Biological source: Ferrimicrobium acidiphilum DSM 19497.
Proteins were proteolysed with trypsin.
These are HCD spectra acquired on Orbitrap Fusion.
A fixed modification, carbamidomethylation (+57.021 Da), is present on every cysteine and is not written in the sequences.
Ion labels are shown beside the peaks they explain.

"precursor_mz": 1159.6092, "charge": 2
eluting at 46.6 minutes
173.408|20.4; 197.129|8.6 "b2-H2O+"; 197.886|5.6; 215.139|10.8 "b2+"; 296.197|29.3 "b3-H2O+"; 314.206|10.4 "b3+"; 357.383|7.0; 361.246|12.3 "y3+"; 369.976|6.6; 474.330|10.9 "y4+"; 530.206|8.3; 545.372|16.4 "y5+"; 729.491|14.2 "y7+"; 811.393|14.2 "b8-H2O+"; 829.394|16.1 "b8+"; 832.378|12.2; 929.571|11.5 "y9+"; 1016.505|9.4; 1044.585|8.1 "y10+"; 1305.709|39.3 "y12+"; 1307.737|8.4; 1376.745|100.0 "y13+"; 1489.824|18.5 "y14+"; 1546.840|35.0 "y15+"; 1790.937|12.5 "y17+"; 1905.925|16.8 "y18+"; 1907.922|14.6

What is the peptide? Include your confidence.
ITVVDDEGIAFNDAELAALLTK
ID confidence: 99%

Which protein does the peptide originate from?
D-glycero-alpha-D-manno-heptose 1-phosphate guanylyltransferase (hddC2, A0A0D8FXH3), residues 623 to 644.

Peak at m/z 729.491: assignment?
m/z 729.491 = y7+; the last 7 residues (LAALLTK), charge 1+.

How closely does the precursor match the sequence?
Error in ppm: -0.6 (calculated m/z 1159.6099).